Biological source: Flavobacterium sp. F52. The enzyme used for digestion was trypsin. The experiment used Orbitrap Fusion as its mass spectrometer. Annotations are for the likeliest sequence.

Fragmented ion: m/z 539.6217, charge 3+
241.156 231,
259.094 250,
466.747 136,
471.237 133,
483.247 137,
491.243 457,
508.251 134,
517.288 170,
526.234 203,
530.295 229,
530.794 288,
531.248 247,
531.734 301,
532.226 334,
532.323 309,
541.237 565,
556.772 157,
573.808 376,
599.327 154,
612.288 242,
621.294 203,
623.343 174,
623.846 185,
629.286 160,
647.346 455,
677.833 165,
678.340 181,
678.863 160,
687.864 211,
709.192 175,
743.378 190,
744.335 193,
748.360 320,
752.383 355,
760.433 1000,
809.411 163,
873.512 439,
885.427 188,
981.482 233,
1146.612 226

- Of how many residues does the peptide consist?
  Number of residues: 14.

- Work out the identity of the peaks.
  532.323 y_4, 647.346 y_5 +D, 760.433 y_6 +L, 873.512 y_7 +I, 530.295 y_9²⁺ +GE, 1146.612 y_10 +S, 573.808 y_10²⁺, 623.343 y_11²⁺ +V, 687.864 y_12²⁺ +E, 752.383 y_13²⁺ +E, 471.237 b_4, 744.335 b_7 +SGE, 678.863 y_12-H2O²⁺, 743.378 y_13-H2O²⁺, 530.794 y_9²⁺ isotope, 623.846 y_11²⁺ isotope

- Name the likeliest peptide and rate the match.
  IEEVSGEILDAWKK 99%

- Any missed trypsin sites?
  Count: 1. Location: after K13.

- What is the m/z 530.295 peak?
  At m/z 530.295 the ion is y_9²⁺, which denotes the last 9 residues (GEILDAWKK), charge 2+.